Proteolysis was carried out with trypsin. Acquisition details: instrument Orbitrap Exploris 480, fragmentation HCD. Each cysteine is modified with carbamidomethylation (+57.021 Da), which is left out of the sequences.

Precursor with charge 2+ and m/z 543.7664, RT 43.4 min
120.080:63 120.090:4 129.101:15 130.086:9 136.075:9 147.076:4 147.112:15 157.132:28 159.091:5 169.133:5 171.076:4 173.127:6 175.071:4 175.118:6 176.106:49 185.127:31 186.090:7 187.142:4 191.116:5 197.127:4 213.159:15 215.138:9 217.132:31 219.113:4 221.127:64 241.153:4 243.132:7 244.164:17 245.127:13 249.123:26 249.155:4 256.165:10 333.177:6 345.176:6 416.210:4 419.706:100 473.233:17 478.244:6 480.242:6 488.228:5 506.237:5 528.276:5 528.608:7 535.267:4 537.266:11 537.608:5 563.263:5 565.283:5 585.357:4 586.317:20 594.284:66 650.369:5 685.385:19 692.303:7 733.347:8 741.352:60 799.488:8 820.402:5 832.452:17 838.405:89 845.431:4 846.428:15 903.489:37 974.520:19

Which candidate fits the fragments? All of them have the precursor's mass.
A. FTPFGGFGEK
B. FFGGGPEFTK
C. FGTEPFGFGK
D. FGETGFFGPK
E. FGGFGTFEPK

Candidate A. The counts of b and y ions that match are 9 for A, 3 for B, 1 for C, 2 for D and 2 for E.

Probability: 0.99
Assignments: immonium F (120.080), y1-H2O (129.101), y1-NH3 (130.086), y1 (147.112), PF-CO internal (217.132), a2 (221.127), PF internal (245.127), b2 (249.123), y3 (333.177), y8 2+ (419.706), y4 (480.242), PFGGF internal (506.237), y5 (537.266), y6 (594.284), y7 (741.352), y8 (838.405)